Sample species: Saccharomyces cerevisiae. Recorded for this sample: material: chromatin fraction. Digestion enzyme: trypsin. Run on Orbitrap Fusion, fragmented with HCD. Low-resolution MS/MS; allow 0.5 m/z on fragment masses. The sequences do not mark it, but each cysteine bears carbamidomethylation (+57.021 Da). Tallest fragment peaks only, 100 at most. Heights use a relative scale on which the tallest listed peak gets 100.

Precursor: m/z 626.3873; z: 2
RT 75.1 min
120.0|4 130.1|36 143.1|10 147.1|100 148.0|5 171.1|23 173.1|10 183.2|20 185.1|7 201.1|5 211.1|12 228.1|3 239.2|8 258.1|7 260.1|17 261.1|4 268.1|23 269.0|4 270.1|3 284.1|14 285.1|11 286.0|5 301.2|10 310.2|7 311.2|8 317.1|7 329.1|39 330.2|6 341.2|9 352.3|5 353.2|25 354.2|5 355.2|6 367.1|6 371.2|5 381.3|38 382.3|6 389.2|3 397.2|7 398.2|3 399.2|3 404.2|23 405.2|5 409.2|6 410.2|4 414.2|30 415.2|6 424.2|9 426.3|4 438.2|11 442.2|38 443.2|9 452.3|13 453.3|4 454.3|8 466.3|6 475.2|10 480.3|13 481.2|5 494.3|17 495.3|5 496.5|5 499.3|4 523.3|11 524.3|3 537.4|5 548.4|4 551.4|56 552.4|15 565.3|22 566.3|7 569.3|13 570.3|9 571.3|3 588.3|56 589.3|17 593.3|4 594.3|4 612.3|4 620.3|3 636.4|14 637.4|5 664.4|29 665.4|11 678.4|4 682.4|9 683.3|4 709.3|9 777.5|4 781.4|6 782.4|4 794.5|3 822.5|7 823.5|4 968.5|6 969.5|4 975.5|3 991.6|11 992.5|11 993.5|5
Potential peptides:
1. VALPIGIIASGIQ	0.99
Molecular formula: C58H102N14O16
Cleavages seen: 11 of 12
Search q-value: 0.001
From protein: Prohibitin-1 (PHB1, P40961)
Location: 14-26
Taxon: Saccharomyces cerevisiae
Stretches of unproven order: V1-A2
Fragment annotation:
a2: 143.1
y1: 147.1
b2: 171.1
y2: 260.1
b3: 284.1
y3: 317.1
a4: 353.2
b4: 381.3
b4 isotope: 382.3
y4: 404.2
y4 isotope: 405.2
a5: 466.3
y5: 475.2
b5: 494.3
b5 isotope: 495.3
a6: 523.3
b6: 551.4
b6 isotope: 552.4
y6: 588.3
y6 isotope: 589.3
a7: 636.4
b7: 664.4
b7 isotope: 665.4
b8: 777.5
y10: 968.5
y10 isotope: 969.5